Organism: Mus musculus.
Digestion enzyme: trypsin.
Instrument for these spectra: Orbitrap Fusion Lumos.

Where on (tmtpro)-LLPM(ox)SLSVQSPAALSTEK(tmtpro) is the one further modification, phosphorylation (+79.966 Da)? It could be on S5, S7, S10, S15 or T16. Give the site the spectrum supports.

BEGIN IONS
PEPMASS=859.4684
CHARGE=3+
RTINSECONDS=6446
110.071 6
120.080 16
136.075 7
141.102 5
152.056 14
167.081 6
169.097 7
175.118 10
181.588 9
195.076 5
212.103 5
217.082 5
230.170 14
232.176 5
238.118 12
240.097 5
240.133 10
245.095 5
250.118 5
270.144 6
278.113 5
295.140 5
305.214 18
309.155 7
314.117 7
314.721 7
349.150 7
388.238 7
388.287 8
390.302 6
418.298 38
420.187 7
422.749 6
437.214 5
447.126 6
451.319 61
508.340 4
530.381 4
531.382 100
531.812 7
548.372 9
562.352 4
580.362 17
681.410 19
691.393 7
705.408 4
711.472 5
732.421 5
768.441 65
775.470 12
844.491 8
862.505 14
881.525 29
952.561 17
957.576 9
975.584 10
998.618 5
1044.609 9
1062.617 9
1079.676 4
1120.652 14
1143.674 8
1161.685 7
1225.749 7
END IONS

(tmtpro)-LLPM(ox)SLSVQS(ph)PAALSTEK(tmtpro), modified at S10. The evidence from b7 at 1062.617 and b8 at 1161.685 fits S10 and not S7. Judged by b5 at 862.505, b6 at 975.584 and b7 at 1062.617, the fit is to S10 and not to S5. Localization to S10 is in line with y4 at 768.441, y5 at 881.525 and y6 at 952.561; localization to S15 is not.

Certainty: very strong, 99%
Ion assignments: internal PA-CO = 141.102; internal PA = 169.097; internal PAA = 240.133; internal PM(ox) = 245.095; whole tag = 305.214; a1 = 390.302; b1 = 418.298; y1 = 451.319; b2 = 531.382; y2-H2O = 562.352; y2 = 580.362; y3 = 681.410; b4-CH4SO = 711.472; y4 = 768.441; b4 = 775.470; b5-H2O = 844.491; b5 = 862.505; y5 = 881.525; y6 = 952.561; b6-H2O = 957.576; b6 = 975.584; b7-CH4SO = 998.618; b7-H2O = 1044.609; b7 = 1062.617; y8 = 1120.652; b8-H2O = 1143.674; b8 = 1161.685; b9-CH4SO = 1225.749